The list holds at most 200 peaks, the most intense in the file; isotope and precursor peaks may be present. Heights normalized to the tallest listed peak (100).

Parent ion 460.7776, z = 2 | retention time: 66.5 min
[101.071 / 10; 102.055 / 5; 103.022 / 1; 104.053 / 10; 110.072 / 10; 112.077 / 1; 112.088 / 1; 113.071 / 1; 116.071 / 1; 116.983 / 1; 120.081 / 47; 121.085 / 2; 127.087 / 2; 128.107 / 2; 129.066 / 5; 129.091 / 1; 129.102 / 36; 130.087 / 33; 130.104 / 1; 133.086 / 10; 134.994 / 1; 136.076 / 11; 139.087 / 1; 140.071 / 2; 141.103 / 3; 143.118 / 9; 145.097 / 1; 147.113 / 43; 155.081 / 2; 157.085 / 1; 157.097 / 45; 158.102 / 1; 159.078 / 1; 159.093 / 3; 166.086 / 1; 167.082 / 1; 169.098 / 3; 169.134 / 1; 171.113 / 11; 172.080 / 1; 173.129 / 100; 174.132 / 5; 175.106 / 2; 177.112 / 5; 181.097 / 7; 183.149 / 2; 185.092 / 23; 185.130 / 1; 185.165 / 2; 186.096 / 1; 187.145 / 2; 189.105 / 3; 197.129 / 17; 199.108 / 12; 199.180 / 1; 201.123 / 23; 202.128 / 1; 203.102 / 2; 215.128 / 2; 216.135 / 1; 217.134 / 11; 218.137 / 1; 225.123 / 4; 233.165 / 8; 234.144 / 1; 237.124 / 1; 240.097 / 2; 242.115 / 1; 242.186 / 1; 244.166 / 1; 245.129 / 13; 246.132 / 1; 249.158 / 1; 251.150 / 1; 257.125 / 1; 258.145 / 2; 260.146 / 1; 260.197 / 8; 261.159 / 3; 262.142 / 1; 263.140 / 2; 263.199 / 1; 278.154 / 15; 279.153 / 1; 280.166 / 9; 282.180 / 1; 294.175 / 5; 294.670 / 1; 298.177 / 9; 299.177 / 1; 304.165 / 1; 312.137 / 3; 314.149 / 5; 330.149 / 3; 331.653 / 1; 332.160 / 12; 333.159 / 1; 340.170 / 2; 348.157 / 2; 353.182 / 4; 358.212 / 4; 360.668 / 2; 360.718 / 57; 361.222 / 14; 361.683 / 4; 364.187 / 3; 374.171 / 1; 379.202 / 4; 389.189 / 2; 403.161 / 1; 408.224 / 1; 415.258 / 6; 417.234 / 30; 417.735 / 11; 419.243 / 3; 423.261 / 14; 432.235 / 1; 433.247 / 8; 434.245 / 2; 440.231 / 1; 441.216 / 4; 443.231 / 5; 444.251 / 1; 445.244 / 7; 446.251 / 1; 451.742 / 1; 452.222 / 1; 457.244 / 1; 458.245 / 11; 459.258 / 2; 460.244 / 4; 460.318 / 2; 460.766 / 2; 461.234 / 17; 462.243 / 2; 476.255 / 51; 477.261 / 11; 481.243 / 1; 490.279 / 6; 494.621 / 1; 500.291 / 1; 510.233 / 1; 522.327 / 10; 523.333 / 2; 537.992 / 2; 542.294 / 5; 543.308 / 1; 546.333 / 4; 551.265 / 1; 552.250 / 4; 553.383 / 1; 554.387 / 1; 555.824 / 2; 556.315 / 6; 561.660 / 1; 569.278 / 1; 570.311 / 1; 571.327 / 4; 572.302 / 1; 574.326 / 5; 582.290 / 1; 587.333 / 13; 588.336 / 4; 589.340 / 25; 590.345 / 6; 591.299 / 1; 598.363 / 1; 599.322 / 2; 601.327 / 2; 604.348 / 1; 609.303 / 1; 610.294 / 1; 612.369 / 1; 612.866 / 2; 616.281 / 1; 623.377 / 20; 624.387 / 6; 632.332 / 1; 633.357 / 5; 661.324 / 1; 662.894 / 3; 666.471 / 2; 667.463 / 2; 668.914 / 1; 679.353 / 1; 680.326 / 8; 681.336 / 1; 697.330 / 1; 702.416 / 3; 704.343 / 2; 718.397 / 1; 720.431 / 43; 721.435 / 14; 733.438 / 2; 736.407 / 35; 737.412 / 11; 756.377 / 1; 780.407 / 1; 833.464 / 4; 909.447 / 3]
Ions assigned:
| m/z | ion |
|---|---|
| 147.113 | y1 +K |
| 260.197 | y2 +L |
| 423.261 | y3 +Y |
| 522.327 | y4 +V |
| 623.377 | y5 +T |
| 720.431 | y6 +P |
| 360.718 | y6^2 |
| 201.123 | b2 +SL |
| 298.177 | b3 +P |
| 129.102 | y1-H2O |
| 130.087 | y1-NH3 |
| 242.186 | y2-H2O |
| 702.416 | y6-H2O |
| 280.166 | b3-H2O |
| 173.129 | a2 |
| 364.187 | internal TVY |
| 574.326 | internal PTVYL |
| 136.076 | Imm-Y |
| 130.104 | y1-H2O iso1 |
| 174.132 | a2 iso1 |
| 202.128 | b2 iso1 |
| 299.177 | b3 iso1 |
| 361.222 | y6^2 iso1 |
| 523.333 | y4 iso1 |
| 721.435 | y6 iso1 |
Possible sequences:
1. SLPTVYLK [0.99]
Mods: none
Explained intensity: 37%
Cleavages seen: 6 of 7
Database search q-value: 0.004
Neutral mass: 919.541 Da

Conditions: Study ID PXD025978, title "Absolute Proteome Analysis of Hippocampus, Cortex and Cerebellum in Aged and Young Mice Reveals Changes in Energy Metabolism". Sample origin: Mus musculus. Sample details: strain: C57BL/10J; extract: SDS lysate, MED FASP LysC and trypsin digest. Digestion protease: trypsin. Mass spectrometer: Q Exactive HF. Fragmentation method: HCD.